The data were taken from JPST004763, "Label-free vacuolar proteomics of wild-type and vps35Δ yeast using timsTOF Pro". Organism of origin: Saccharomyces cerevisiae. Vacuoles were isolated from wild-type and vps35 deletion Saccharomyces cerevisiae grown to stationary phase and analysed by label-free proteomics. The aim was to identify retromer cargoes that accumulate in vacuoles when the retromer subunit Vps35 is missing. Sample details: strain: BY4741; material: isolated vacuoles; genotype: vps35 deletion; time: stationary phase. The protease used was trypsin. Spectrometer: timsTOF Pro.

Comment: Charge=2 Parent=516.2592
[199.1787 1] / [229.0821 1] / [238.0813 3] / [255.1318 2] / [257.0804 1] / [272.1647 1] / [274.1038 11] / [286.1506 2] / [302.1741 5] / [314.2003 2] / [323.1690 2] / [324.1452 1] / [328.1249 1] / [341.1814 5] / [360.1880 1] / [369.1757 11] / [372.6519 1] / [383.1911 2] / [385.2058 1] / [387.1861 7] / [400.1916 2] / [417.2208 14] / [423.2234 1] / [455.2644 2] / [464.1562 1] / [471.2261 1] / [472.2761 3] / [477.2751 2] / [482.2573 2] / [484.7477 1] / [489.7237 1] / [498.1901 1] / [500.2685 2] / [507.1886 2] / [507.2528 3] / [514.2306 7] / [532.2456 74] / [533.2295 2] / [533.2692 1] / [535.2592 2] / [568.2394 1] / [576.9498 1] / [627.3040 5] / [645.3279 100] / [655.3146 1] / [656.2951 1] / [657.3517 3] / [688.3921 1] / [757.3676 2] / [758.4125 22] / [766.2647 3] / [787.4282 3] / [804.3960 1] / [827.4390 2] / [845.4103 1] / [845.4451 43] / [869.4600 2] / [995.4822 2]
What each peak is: b3 = 274.1038 | y2-NH3 = 286.1506 | y5²⁺ = 323.1690 | b4-H2O = 369.1757 | b4 = 387.1861 | y3-NH3 = 400.1916 | y3 = 417.2208 | y7²⁺ = 423.2234 | a5 = 472.2761 | b5-H2O = 482.2573 | b5 = 500.2685 | precursor-H2O²⁺ = 507.2528 | y4-H2O = 514.2306 | y4 = 532.2456 | y5 = 645.3279 | y6 = 758.4125 | y7-H2O = 827.4390 | y7 = 845.4451
Match: GESLIDNQR (prob. 0.99)
PTMs: none
Chemical formula: C41H70N14O17
Theoretical neutral mass: 1030.5043 Da
Cleavages seen: 5 of 8
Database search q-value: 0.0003
From protein: Proline-rich protein LAS17 (LAS17, Q12446)
Observed mass: 1030.504 Da